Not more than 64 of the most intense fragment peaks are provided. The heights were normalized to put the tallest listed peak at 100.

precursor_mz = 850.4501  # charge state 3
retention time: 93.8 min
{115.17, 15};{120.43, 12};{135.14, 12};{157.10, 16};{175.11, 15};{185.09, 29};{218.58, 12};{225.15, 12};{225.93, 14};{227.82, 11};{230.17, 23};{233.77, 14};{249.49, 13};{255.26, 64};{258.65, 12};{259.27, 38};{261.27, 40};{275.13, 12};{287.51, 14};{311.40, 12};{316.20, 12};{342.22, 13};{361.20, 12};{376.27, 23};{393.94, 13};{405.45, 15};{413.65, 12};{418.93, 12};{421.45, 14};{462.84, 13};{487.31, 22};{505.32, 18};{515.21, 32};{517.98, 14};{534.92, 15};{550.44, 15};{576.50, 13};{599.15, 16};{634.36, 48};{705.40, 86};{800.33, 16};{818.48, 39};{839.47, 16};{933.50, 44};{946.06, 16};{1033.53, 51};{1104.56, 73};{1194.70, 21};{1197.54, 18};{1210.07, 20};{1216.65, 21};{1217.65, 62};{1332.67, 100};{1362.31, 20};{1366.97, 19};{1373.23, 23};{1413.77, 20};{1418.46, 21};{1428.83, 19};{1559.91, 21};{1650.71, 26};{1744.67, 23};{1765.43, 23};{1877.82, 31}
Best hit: TTTEEK(tmt)NALPSSQDIAEEK(tmt) [very high]
Modified residues: a TMT 6/10/11-plex tag on K6 and a TMT 6/10/11-plex tag on K19
Elemental formula: C102[13C]8H183N25[15N]2O41
Calculated monoisotopic mass: 2548.3274 Da
Precursor error: +0.4 ppm
Intensity explained: 43%
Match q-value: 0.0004
Observed mass: 2548.328 Da
Stretches of unproven order: T1-N7, P10-Q13
Fragment matches: 376.27 (y1) | 505.32 (y2) | 634.36 (y3) | 705.40 (y4) | 818.48 (y5) | 933.50 (y6) | 1332.67 (y10) | 1033.53 (b7) | 1104.56 (b8) | 1217.65 (b9) | 487.31 (y2-H2O) | 185.09 (b2-H2O) | 175.11 (a2) | 515.21 (internal PSSQD) | 230.17 (whole tag)

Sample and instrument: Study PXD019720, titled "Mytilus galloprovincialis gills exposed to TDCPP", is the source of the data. The sample was sourced from Mytilus galloprovincialis. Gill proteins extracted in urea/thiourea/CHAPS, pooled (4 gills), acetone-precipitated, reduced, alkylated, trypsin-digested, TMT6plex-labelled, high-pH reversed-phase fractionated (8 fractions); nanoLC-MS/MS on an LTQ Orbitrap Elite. Sample conditions: run type: fraction series; material: gills; mixed conditions: control, solvent control (acetone) and TDCPP 10 µg/L at 7 and 28 days; extract: high pH reversed-phase peptide fraction; fraction: fraction 1. The digest was prepared with trypsin. Tandem mass spectra were obtained on LTQ Orbitrap Elite.